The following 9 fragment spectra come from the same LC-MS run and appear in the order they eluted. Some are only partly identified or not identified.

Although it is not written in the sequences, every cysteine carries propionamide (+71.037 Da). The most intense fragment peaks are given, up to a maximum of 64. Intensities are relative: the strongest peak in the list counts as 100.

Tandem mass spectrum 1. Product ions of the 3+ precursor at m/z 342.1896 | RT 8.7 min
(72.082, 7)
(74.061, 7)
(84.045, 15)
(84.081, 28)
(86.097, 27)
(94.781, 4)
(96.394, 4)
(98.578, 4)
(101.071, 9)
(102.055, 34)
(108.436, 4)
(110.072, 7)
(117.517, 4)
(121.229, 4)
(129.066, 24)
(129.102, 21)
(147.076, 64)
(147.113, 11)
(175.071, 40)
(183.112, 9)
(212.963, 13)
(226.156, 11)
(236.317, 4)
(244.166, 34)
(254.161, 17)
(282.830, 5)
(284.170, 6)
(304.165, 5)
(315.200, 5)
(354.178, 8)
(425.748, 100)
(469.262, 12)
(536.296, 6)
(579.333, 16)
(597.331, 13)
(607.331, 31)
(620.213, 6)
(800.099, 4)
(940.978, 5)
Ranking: {"SSPRPGQAPK": "firm"}
Share of listed intensity explained: 70%
Fragment annotation:
y8²⁺ 425.748
a2 147.076
b2 175.071
y2 244.166
int(PRPGQA) 607.331
imm K-NH3 84.081
y1-H2O 129.102
int(PR) 254.161
imm Q-NH3 84.045
y6 597.331
y9²⁺ 469.262
y1 147.113
y2-H2O 226.156
imm Q 101.071
int(PGQA) 354.178
y1²⁺ 74.061
y8³⁺ 284.170
int(PRPGQ) 536.296
y3 315.200

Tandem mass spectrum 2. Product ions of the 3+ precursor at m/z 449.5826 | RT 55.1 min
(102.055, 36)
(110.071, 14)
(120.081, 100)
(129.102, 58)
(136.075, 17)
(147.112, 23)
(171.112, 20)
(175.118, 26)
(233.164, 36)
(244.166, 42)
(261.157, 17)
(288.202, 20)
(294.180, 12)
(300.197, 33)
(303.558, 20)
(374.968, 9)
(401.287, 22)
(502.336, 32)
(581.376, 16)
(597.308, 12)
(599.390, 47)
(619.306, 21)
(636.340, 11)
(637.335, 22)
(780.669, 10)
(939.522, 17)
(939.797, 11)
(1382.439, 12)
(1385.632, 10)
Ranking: {"KIFDDEPTIIR": "firm"}
Share of listed intensity explained: 56%
Taxon: Bos taurus
Fragment annotation:
imm F 120.081
y5 599.390
imm E 102.055
int(IF-CO) 233.164
y5²⁺ 300.197
y4 502.336
y1 175.118
y3 401.287
b5 619.306
y2 288.202
int(IF) 261.157
y5-H2O 581.376

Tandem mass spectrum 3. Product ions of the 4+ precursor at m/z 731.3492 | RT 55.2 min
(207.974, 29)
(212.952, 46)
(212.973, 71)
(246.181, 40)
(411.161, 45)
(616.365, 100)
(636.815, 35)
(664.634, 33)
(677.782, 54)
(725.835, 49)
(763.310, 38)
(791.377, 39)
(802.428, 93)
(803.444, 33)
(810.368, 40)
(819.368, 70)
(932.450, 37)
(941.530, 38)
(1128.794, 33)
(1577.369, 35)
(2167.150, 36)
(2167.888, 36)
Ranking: {"EGHSPEGSTATYHLLGPQEEGEGVVDVK": "good"}
Share of listed intensity explained: 50%
Taxon: Bos taurus
Fragment annotation:
y6 616.365
y8 802.428
b16²⁺ 819.368
b13²⁺ 677.782
b4 411.161
b16-H2O²⁺ 810.368
y2 246.181
b8-H2O 763.310
b19³⁺ 664.634

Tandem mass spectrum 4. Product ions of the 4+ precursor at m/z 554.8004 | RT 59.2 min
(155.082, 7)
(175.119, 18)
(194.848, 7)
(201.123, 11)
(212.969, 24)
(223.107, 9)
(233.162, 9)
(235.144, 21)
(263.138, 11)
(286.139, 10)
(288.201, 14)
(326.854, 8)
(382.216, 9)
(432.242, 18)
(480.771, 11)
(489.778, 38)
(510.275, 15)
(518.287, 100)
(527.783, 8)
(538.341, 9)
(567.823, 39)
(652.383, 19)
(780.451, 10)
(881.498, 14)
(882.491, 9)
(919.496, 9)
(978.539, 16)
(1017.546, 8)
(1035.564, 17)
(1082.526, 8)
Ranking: {"VKYVDLGGSYVGPTQNHILR": "firm"}
Share of listed intensity explained: 80%
Taxon: Bos taurus
Fragment annotation:
y9²⁺ 518.287
y10²⁺ 567.823
y8²⁺ 489.778
int(YV-CO) 235.144
y5 652.383
y1 175.119
y7-H2O²⁺ 432.242
y9 1035.564
y8 978.539
y7 881.498
y2 288.201
int(YV) 263.138
y8-H2O²⁺ 480.771
int(DLG) 286.139
y6 780.451
b9 919.496
y6-NH3²⁺ 382.216
y4 538.341
y9-H2O 1017.546
y8³⁺ 326.854
int(GP) 155.082

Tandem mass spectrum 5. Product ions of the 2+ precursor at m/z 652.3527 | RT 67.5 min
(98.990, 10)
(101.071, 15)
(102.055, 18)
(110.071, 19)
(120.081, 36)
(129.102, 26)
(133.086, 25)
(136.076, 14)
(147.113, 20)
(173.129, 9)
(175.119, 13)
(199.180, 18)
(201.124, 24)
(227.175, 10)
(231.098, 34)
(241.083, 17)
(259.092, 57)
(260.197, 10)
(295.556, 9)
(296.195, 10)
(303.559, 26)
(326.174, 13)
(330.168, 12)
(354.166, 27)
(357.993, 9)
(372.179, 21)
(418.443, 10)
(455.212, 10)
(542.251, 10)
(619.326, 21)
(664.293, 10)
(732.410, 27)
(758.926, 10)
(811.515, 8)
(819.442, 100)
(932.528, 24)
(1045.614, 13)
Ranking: {"EELLSLEETIK": "firm"}
Share of listed intensity explained: 65%
Taxon: Bos taurus
Fragment annotation:
y7 819.442
b2 259.092
a2 231.098
b3-H2O 354.166
y6 732.410
y1-H2O 129.102
int(LS) 201.124
y8 932.528
y5 619.326
b3 372.179
y1 147.113
int(LL-CO) 199.180
a1 102.055
b2-H2O 241.083
y9 1045.614
int(SLE) 330.168
y2 260.197
int(LL) 227.175
int(LS-CO) 173.129

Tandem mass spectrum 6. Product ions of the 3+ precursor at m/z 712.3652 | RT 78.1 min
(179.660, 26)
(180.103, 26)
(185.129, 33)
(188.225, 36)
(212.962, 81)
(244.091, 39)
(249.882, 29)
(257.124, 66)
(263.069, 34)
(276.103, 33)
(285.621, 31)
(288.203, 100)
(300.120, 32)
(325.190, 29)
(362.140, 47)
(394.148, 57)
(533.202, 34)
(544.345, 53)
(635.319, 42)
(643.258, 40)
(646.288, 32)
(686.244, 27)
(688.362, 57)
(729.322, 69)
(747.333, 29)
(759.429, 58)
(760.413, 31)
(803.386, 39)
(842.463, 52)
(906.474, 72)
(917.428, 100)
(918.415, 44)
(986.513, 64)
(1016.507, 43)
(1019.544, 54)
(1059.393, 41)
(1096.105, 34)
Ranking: {"M(ox)QQEITLQQIM(ox)SQIANVK": "good"}
Share of listed intensity explained: 25%
Taxon: Bos taurus
Fragment annotation:
y8 906.474
b6-H2O 729.322
y7 759.429
y9 1019.544
y5 544.345
b4 533.202
b2 276.103
b5 646.288
b6 747.333

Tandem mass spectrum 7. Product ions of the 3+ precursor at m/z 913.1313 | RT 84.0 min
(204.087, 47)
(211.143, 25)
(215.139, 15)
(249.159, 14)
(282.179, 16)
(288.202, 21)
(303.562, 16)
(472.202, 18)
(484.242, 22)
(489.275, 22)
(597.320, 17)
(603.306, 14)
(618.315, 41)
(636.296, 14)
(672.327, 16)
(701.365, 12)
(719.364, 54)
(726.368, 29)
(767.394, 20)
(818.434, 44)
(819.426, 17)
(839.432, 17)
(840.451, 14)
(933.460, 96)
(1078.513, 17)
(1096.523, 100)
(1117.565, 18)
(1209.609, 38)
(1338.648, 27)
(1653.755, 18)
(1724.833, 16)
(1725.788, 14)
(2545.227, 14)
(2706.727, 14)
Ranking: {"GTETTLSLPIASDLELYDVTENSLR": "firm"}
Share of listed intensity explained: 71%
Taxon: Bos taurus
Fragment annotation:
y9 1096.523
y8 933.460
y6 719.364
y7 818.434
y5 618.315
y10 1209.609
y12²⁺ 726.368
y11 1338.648
int(LP) 211.143
int(PIASD) 484.242
y4 489.275
y2 288.202
b5-H2O 472.202
int(PIASDL) 597.320
y9-H2O 1078.513
y15 1724.833
int(PIA) 282.179
int(TL) 215.139
b24-H2O 2545.227

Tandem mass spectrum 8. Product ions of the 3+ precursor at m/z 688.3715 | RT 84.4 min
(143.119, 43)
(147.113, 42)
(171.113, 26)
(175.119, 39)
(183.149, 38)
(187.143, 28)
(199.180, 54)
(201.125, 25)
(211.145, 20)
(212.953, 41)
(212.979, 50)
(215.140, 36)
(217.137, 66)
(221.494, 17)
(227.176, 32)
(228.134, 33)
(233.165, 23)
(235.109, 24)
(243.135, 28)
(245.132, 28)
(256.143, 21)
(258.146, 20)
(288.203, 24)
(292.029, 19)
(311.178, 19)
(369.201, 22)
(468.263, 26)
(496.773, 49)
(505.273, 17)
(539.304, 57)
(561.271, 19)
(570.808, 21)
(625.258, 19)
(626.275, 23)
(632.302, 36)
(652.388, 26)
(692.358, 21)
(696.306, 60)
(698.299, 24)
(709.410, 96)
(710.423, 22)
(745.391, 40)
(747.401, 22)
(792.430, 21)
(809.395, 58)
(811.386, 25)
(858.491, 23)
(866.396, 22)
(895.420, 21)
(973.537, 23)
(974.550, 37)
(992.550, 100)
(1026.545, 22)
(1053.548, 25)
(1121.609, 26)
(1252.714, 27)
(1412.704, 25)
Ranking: {"MILVNHLSYPWGLAVHGR": "good"}
Share of listed intensity explained: 29%
Taxon: Bos taurus
Fragment annotation:
y9 992.550
y7 709.410
a2 217.137
y5 539.304
y9²⁺ 496.773
y1 175.119
b2 245.132
y6 652.388
y4 468.263
b9-H2O 1053.548
y3 369.201

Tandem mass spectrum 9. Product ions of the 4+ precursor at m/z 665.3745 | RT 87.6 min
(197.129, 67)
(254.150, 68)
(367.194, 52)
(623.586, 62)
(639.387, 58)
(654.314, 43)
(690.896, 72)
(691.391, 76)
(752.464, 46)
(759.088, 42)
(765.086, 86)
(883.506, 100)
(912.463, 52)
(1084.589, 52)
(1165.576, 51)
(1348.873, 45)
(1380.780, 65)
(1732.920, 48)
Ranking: {"IGPVLSISHGM(ox)GIPSISIMLHELIK": "tentative"}
Fragment annotation:
y7 883.506
y12²⁺ 690.896
int(GPV) 254.150
y12 1380.780
y5 639.387
y6 752.464

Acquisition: The sample was sourced from Bos taurus. Sample conditions: strain: German Holstein; material: kidney cortex and medulla; medium: total mixed ration, 15% crude protein. The digesting enzyme was trypsin. The instrument was Q Exactive HF.